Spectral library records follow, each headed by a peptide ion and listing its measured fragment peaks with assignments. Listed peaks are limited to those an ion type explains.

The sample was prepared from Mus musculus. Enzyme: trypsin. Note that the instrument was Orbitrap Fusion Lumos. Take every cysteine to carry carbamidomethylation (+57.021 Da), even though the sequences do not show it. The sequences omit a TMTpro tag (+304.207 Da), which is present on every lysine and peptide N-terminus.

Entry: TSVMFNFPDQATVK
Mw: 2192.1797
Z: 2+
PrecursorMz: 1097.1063
ions:
- [305.217, 37, "tag ion"]
- [406.265, 30, "b1"]
- [451.324, 97, "y1"]
- [493.296, 49, "b2"]
- [550.394, 35, "y2"]
- [564.378, 32, "a3"]
- [574.349, 27, "b3-18"]
- [592.364, 100, "b3"]
- [651.444, 42, "y3"]
- [723.409, 74, "b4"]
- [850.533, 26, "y5"]
- [870.470, 24, "b5"]
- [984.520, 59, "b6"]
- [1062.609, 45, "y7"]
- [1131.596, 38, "b7"]
Confidence: 0.99

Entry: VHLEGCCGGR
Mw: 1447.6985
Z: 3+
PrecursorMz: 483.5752
ions:
- [102.055, 5, "immonium E"]
- [110.072, 100, "immonium H"]
- [112.088, 4, "immonium R-17"]
- [158.093, 8, "y1-17"]
- [175.120, 11, "y1"]
- [215.115, 2, "y2-17"]
- [215.140, 2, "internal LE-28"]
- [218.061, 3, "internal GC"]
- [223.156, 4, "internal HL-28"]
- [232.142, 2, "y2"]
- [243.136, 2, "internal LE"]
- [251.152, 4, "internal HL"]
- [271.176, 25, "b2^2+"]
- [272.136, 2, "y3-17"]
- [289.163, 5, "y3"]
- [305.216, 14, "tag ion"]
- [376.290, 17, "a1"]
- [404.285, 73, "b1"]
- [432.165, 7, "y4-17"]
- [449.194, 8, "y4"]
- [513.350, 7, "a2"]
- [523.224, 2, "y9^2+"]
- [541.344, 26, "b2"]
- [609.224, 4, "y5"]
- [649.222, 5, "y6-17"]
- [666.247, 31, "y6"]
- [777.281, 10, "y7-18"]
- [778.272, 3, "y7-17"]
- [795.290, 34, "y7"]
- [908.378, 17, "y8"]
- [1045.432, 4, "y9"]
Confidence: 0.99

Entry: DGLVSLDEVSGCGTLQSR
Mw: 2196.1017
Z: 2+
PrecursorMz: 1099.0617
ions:
- [175.120, 22, "y1"]
- [305.214, 15, "tag ion"]
- [420.243, 62, "b1"]
- [477.264, 36, "b2"]
- [562.353, 51, "a3"]
- [590.347, 74, "b3"]
- [689.420, 54, "b4"]
- [776.452, 25, "b5"]
- [821.391, 15, "y7"]
- [878.414, 25, "y8"]
- [965.457, 32, "y9"]
- [1004.566, 38, "b7"]
- [1064.531, 45, "y10"]
- [1133.607, 21, "b8"]
- [1175.572, 23, "y11-18"]
- [1193.568, 100, "y11"]
- [1308.604, 30, "y12"]
- [1508.714, 42, "y14"]
- [1607.801, 17, "y15"]
- [1777.892, 44, "y17"]
Confidence: 0.99